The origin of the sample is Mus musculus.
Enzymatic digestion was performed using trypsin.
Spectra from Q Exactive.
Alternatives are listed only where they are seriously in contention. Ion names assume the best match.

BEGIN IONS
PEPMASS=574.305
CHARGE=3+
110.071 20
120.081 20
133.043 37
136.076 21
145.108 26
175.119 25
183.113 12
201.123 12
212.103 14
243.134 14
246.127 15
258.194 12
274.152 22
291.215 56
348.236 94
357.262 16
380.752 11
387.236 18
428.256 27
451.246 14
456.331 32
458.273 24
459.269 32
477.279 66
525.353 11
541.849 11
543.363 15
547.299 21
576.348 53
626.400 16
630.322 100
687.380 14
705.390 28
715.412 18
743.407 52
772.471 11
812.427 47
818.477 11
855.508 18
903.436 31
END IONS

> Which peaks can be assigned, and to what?
291.215	y1 +K[+144.1021]
348.236	y2 +G
477.279	y3 +E
576.348	y4 +V
705.390	y5 +E
818.477	y6 +L
274.152	b1 +[+144.1021]-E
387.236	b2 +I
458.273	b3 +A
630.322	b5 +DG
743.407	b6 +L
903.436	b7 +C[+57.0215]
459.269	y3-H2O
687.380	y5-H2O
715.412	a6
243.134	internal-LE
133.043	immonium C(cam)
145.108	whole tag

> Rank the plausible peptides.
#1 [+144.1021]-EIADGLC[+57.0215]LEVEGK[+144.1021], 99%